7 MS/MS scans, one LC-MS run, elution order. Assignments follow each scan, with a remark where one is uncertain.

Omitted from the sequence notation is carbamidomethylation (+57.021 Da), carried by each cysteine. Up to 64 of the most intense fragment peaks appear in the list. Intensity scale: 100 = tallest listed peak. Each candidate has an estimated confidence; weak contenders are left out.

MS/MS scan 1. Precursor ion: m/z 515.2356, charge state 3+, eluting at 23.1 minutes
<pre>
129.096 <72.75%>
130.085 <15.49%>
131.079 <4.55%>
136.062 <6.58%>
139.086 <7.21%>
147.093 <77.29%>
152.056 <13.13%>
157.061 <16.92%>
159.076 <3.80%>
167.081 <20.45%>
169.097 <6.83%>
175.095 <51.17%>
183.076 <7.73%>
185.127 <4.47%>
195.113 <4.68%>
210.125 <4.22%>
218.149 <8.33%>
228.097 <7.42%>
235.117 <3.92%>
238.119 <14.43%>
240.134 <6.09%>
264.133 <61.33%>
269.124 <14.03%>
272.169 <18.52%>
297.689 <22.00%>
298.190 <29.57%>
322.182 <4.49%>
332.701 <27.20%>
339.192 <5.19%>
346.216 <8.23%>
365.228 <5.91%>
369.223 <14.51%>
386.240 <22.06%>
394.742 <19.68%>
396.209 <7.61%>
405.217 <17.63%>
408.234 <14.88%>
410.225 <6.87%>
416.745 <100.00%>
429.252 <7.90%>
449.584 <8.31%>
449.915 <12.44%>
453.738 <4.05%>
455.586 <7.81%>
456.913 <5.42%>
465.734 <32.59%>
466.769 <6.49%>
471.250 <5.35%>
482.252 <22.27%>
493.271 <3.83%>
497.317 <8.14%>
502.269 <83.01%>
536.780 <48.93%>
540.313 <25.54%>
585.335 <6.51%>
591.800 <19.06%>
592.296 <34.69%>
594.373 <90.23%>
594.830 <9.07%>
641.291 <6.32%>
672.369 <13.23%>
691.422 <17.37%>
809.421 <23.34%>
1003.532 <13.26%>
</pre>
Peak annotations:
mz,ion
218.149,y2 +AK
386.240,y4 +PA
585.335,y7 +AGA
672.369,y8 +S
809.421,y9 +H
405.217,y9++
453.738,y10++ +P
1003.532,y11 +P
502.269,y11++
130.085,y1-NH3
396.209,y9-H2O++
536.780,y12-H3PO4++
157.061,b2-H2O
228.097,b3-H2O
240.134,internal APA
Sequence: SSAQS(ph)PPHSAGAPAAK (prob. 0.90) or SS(ph)AQSPPHSAGAPAAK (prob. 0.05)
Same sequence; the site is what is uncertain.

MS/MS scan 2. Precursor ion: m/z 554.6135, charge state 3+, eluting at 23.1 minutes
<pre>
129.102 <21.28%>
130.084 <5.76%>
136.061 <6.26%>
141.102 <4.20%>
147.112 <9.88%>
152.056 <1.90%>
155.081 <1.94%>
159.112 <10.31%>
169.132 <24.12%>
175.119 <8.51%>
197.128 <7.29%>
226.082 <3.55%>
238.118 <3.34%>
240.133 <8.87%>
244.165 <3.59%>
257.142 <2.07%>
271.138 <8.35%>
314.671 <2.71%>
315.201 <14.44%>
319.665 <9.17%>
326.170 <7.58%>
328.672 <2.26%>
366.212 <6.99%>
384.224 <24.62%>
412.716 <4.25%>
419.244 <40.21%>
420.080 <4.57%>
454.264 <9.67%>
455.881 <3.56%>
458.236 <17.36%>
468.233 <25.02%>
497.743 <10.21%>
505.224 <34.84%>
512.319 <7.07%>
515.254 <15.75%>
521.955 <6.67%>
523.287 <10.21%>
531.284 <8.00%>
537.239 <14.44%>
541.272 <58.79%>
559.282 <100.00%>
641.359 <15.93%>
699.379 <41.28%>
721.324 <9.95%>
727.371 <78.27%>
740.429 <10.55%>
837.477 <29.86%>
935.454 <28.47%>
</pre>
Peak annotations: nothing assigned
Sequence: none found

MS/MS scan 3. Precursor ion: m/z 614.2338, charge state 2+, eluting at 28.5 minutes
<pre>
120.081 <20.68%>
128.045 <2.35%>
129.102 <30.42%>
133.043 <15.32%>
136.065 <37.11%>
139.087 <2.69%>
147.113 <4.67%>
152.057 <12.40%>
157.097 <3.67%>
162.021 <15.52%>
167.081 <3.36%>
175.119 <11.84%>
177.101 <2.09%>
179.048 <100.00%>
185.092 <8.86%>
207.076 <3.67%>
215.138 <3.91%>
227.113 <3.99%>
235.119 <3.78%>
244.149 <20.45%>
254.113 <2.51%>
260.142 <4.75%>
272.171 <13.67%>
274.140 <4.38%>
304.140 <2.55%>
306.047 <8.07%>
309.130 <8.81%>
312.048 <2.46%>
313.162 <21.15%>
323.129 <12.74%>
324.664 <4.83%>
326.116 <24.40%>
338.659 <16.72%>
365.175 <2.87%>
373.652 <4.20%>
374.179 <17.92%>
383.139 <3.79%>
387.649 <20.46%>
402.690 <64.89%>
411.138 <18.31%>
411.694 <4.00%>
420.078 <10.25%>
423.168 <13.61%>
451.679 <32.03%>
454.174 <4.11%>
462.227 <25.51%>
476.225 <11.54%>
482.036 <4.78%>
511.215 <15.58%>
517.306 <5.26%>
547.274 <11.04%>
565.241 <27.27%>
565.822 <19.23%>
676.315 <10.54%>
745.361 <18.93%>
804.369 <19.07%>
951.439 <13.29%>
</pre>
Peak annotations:
mz,ion
179.048,y1 +C
326.116,y2 +F
383.139,y3 +G
454.174,y4 +A
411.138,b3 +SRS(ph)
323.129,b5++ +PH
387.649,b6++ +E
423.168,b7++ +A
451.679,b8++ +G
227.113,b2-NH3
313.162,b3-H3PO4
547.274,b5-H3PO4
274.140,b5-H3PO4++
676.315,b6-H3PO4
338.659,b6-H3PO4++
374.179,b7-H3PO4++
804.369,b8-H3PO4
402.690,b8-H3PO4++
951.439,b9-H3PO4
476.225,b9-H3PO4++
565.241,parent-H3PO4++
235.119,internal PH
120.081,immonium F
133.043,immonium C(cam)
Sequence: SRS(ph)PHEAGFC (prob. 0.90) or S(ph)RSPHEAGFC (prob. 0.05)
Same sequence; the site is what is uncertain.

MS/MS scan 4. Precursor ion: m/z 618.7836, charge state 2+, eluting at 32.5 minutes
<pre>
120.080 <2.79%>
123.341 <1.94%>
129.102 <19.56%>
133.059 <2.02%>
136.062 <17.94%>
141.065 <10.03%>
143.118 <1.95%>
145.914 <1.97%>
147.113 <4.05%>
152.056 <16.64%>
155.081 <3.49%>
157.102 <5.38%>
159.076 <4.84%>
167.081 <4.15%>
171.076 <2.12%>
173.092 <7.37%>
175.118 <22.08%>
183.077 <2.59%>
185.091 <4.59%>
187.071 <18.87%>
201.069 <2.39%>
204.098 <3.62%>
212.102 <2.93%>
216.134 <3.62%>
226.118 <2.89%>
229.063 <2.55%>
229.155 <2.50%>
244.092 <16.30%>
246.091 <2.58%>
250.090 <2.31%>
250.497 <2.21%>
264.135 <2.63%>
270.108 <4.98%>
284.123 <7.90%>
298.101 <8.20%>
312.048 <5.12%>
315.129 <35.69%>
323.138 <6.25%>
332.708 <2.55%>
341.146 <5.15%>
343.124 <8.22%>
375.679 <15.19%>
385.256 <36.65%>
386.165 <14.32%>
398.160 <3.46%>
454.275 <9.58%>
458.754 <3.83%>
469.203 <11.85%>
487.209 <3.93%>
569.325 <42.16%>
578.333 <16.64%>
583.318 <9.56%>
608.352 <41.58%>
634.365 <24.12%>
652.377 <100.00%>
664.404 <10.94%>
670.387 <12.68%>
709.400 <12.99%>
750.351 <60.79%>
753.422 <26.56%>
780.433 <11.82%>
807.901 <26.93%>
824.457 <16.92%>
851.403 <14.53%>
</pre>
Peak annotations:
mz,ion
175.118,y1 +R
385.256,y3 +PI
750.351,y6 +PTS(ph)
375.679,y6++
851.403,y7 +T
187.071,b2 +AD
315.129,b3 +Q
386.165,b4 +A
487.209,b5 +T
454.275,y4-H3PO4
652.377,y6-H3PO4
753.422,y7-H3PO4
824.457,y8-H3PO4
298.101,b3-NH3
469.203,b5-H2O
159.076,a2
155.081,internal AT-H2O
173.092,internal AT
244.092,internal DQ
Sequence: ADQATPTS(ph)PIR (prob. 0.98)

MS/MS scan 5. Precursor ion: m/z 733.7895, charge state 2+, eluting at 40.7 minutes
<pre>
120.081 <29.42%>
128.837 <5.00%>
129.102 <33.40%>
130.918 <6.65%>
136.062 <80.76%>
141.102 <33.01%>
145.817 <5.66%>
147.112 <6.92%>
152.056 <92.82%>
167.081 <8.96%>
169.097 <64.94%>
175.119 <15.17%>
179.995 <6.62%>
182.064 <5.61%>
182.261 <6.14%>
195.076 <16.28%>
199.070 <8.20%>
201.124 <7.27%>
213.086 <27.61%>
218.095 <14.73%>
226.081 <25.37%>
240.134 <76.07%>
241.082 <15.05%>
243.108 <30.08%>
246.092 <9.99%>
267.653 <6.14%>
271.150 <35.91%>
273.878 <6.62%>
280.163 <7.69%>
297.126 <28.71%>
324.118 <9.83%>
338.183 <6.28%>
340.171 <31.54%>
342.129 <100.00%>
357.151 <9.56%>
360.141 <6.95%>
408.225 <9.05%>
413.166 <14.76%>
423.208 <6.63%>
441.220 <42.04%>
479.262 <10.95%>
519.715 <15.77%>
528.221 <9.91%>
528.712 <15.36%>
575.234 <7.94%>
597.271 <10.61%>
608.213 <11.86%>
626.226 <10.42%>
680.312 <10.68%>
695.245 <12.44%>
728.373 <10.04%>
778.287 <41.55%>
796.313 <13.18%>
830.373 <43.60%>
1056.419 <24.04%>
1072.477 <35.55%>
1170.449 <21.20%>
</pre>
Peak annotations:
mz,ion
297.126,y2 +MF
271.150,b2 +RN
626.226,b5 +S(ph)TS
528.712,b9++
1170.449,b10 +N
340.171,b3-H3PO4
441.220,b4-H3PO4
608.213,b5-H2O
695.245,b6-H2O
830.373,b8-H3PO4
1072.477,b10-H3PO4
357.151,internal NQN
120.081,immonium F
Sequence: RNS(ph)TSSTNQNMF (prob. 0.95)

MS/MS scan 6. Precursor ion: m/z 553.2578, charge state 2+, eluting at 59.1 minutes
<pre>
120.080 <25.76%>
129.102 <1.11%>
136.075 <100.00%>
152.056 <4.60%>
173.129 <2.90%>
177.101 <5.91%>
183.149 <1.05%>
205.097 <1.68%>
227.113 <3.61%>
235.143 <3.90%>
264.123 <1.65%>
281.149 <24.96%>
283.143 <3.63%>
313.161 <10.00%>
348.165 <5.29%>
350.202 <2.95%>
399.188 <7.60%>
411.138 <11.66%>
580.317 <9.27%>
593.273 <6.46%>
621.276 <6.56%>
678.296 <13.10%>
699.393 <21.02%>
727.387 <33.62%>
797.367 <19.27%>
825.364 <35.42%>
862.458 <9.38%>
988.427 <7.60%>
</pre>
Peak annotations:
mz,ion
281.149,y2 +YV
411.138,b3 +SRS(ph)
621.276,b5 +PL
678.296,b6 +G
825.364,b7 +F
988.427,b8 +Y
227.113,b2-NH3
313.161,b3-H3PO4
580.317,b6-H3PO4
727.387,b7-H3PO4
797.367,a7
177.101,internal GF-CO
205.097,internal GF
120.080,immonium F
136.075,immonium Y
Sequence: SRS(ph)PLGFYV (prob. 0.95) or S(ph)RSPLGFYV (prob. 0.05)
Same sequence; the site is what is uncertain.

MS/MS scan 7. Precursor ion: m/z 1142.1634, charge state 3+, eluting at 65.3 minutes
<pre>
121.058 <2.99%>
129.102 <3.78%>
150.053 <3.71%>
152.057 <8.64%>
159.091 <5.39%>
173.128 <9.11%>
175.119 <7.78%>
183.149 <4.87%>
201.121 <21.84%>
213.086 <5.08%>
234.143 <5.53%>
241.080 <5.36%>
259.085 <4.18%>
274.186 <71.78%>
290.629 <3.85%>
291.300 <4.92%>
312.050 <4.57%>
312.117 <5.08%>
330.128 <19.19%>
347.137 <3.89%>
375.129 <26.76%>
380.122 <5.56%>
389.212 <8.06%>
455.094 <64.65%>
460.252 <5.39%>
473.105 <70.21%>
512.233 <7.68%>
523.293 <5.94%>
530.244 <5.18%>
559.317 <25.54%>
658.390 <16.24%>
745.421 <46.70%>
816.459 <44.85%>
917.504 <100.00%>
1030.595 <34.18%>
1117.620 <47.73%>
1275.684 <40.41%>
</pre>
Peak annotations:
mz,ion
175.119,y1 +R
274.186,y2 +V
389.212,y3 +D
460.252,y4 +A
559.317,y5 +V
658.390,y6 +V
745.421,y7 +S
816.459,y8 +A
917.504,y9 +T
1030.595,y10 +L
1117.620,y11 +S
1275.684,y13 +GT
201.121,b2 +SL
530.244,b5 +EEA
512.233,b5-H2O
173.128,a2
312.117,internal EEA-H2O
330.128,internal EEA
159.091,immonium W
Sequence: SLEEAWPLHGDCET(ph)DAEEGTSLTASVVADVR (prob. 0.85)

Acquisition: The sample under study is from Homo sapiens. Conditions of this sample: material: cancer cell line. Enzymatic digestion was performed using trypsin. Mass spectrometer: Q Exactive Plus.